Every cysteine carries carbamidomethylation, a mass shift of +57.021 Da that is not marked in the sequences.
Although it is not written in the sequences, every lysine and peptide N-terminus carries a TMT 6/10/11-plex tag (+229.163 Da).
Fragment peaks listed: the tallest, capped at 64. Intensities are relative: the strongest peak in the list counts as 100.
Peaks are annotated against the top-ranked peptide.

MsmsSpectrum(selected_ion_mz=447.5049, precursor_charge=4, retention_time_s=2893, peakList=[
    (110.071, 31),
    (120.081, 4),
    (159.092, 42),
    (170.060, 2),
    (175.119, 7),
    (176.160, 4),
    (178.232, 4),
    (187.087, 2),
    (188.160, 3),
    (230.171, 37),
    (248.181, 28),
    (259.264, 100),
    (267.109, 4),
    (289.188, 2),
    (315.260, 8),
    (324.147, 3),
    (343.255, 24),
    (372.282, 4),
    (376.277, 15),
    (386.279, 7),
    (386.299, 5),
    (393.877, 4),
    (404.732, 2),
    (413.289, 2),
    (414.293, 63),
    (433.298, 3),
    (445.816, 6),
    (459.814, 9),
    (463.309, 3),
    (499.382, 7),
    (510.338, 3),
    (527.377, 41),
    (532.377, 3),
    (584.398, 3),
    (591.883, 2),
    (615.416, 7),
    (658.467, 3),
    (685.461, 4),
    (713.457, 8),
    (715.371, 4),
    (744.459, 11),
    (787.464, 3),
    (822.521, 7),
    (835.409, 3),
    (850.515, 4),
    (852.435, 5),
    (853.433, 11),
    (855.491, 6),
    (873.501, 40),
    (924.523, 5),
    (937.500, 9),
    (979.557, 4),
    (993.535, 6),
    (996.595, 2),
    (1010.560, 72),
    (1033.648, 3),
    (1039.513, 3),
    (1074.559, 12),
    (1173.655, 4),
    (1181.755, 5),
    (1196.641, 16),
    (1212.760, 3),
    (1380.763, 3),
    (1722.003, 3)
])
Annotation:
175.119  y1 +R
532.377  y2 +K
404.732  y4^2 +EM(ox)
937.500  y5 +E
1074.559  y6 +H
343.255  b1 +L
414.293  b2 +A
527.377  b3 +L
713.457  b4 +W
850.515  b5 +H
979.557  b6 +E
615.416  y3-CH4SO
744.459  y4-CH4SO
873.501  y5-CH4SO
1010.560  y6-CH4SO
1196.641  y7-CH4SO
1380.763  y9-CH4SO
315.260  a1
386.299  a2
499.382  a3
685.461  a4
822.521  a5
110.071  imm H
159.092  imm W
230.171  cleaved tag
Peptide call: LALWHEEM(ox)KR
Match probability: 0.99
Modified residues: oxidation on M8
Calculated mass: 1785.9966 Da
Error: -3.4 ppm
Share of listed intensity explained: 62%
Bond coverage: 8 of 9
Protein match: Adenylosuccinate lyase (purB, P12047)
Organism: Bacillus subtilis
Order taken from the database: E7-M8

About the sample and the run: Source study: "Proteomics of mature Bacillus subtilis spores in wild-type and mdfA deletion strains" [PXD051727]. Biological source: Bacillus subtilis PY79. Proteins were digested with trypsin. The instrument used was Orbitrap Fusion.